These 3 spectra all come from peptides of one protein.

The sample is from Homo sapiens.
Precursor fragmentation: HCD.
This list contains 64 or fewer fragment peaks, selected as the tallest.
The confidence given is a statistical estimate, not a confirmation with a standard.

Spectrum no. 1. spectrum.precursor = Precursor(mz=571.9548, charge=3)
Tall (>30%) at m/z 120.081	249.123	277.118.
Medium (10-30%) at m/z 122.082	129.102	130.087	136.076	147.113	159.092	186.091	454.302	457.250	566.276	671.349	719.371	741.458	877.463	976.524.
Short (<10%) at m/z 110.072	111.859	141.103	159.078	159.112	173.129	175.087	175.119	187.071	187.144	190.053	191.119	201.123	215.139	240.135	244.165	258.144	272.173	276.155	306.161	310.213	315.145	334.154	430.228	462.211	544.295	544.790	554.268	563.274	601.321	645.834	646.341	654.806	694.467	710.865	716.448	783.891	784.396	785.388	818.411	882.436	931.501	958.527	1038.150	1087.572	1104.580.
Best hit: FEFWQVSKEEKEK
How sure: 0.99
Peak labels: 120.08 Imm-F; 129.10 y1-H2O; 130.09 y1-NH3; 147.11 y1; 159.09 Imm-W; 249.12 a2; 258.14 y2-H2O; 276.16 y2; 277.12 b2; 306.16 FW-CO internal; 315.15 WQ internal; 334.15 FW internal; 430.23 y7-H2O++; 462.21 FWQ internal; 544.30 y9-NH3++; 566.28 precursor-NH3+++; 645.83 y10++; 646.34 y10++ 13C; 710.87 y11-NH3++; 719.37 y11++; 783.89 y12++; 784.40 y12++ 13C; 877.46 y7; 958.53 y8-H2O; 976.52 y8; 1087.57 y9-NH3; 1104.58 y9

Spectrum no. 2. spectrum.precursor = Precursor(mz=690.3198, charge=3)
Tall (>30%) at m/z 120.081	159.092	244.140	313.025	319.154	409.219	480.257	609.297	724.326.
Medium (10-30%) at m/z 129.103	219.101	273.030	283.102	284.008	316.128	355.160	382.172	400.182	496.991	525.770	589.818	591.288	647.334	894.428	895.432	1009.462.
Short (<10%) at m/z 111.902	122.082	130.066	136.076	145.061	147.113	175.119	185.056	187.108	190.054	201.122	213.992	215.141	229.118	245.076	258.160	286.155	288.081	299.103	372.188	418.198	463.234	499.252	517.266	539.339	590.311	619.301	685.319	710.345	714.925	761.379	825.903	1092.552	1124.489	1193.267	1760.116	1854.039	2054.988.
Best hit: SGSSVVWELDDGLDEAFSR
How sure: 0.99
Peak labels: 120.08 Imm-F; 145.06 b2; 159.09 Imm-W; 175.12 y1; 187.11 SV internal; 201.12 LD-CO internal; 229.12 LD internal; 244.14 y2-H2O; 245.08 DE internal; 258.16 VW-CO internal; 286.16 VW internal; 288.08 DDG internal; 316.13 WE internal; 400.18 b5-H2O; 409.22 y3; 418.20 b5; 463.23 y4-NH3; 480.26 y4; 499.25 b6-H2O; 517.27 b6; 591.29 y5-H2O; 609.30 y5; 619.30 y11++; 685.32 b7-H2O; 724.33 y6; 894.43 y8; 895.43 y8 13C; 1009.46 y9; 1124.49 y10

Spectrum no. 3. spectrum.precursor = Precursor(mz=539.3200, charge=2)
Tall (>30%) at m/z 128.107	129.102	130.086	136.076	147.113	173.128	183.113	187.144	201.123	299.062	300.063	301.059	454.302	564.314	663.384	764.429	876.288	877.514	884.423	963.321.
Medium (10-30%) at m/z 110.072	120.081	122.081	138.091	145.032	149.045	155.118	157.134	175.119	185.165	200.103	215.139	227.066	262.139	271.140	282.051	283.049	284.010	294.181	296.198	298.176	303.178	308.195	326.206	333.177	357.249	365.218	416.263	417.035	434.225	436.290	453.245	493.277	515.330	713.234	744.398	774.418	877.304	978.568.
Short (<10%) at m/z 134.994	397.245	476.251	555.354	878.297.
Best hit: VTLTVAQAFK
How sure: 0.99
Peak labels: 120.08 Imm-F; 129.10 y1-H2O; 130.09 y1-NH3; 147.11 y1; 173.13 a2; 183.11 b2-H2O; 187.14 TL-CO internal; 200.10 AQ internal; 201.12 b2; 215.14 TL internal; 271.14 AQA internal; 294.18 y2; 296.20 b3-H2O; 365.22 y3; 397.25 b4-H2O; 476.25 y4-NH3; 493.28 y4; 564.31 y5; 663.38 y6; 764.43 y7; 877.51 y8; 978.57 y9

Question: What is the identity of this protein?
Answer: Low density lipoprotein receptor adapter protein 1 (LDLRAP1, Q5SW96).

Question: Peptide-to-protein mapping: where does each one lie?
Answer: VTLTVAQAFK (157-166), FEFWQVSKEEKEK (169-181), SGSSVVWELDDGLDEAFSR (243-261).

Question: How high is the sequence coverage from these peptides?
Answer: 14% of the protein: 42 of 308 residues.